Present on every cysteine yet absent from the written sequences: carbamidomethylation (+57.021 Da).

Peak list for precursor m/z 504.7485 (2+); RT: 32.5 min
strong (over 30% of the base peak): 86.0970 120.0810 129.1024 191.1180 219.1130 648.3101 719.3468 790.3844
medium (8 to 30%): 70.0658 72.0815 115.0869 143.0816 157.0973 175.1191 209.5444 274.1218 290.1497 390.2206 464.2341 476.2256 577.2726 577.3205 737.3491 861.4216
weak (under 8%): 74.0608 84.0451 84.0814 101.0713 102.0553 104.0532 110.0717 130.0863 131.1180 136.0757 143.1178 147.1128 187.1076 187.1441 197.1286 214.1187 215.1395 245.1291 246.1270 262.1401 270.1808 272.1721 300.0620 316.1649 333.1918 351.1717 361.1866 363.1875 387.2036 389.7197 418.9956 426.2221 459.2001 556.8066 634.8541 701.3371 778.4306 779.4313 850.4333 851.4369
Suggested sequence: FAAAATWDR (prob. 0.99)
Error: -0.0 ppm; Observed mass: 1007.482 Da
Ion assignments: 74.0608 (immonium T), 115.0869 (AA-CO internal), 120.0810 (immonium F), 143.0816 (AA internal), 175.1191 (y1), 191.1180 (a2), 214.1187 (AAA internal), 219.1130 (b2), 290.1497 (b3), 333.1918 (a4), 351.1717 (y6-H2O++), 361.1866 (b4), 459.2001 (y3-NH3), 476.2256 (y3), 577.2726 (y4), 648.3101 (y5), 701.3371 (b7-H2O), 719.3468 (b7), 790.3844 (y7), 861.4216 (y8)

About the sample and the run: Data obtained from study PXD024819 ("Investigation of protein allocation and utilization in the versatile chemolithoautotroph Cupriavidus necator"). Organism of origin: Cupriavidus necator H16. Sample details: strain: H16 (DSM 428); genome: GCA_000009285.2; material: whole cells; setting: chemostat steady state; medium: minimal medium, ammonium limitation (fructose carbon source); dilution rate: 0.20 per hour. The proteins had been digested by trypsin. The measurements used Q Exactive HF as the mass spectrometer and HCD for fragmentation.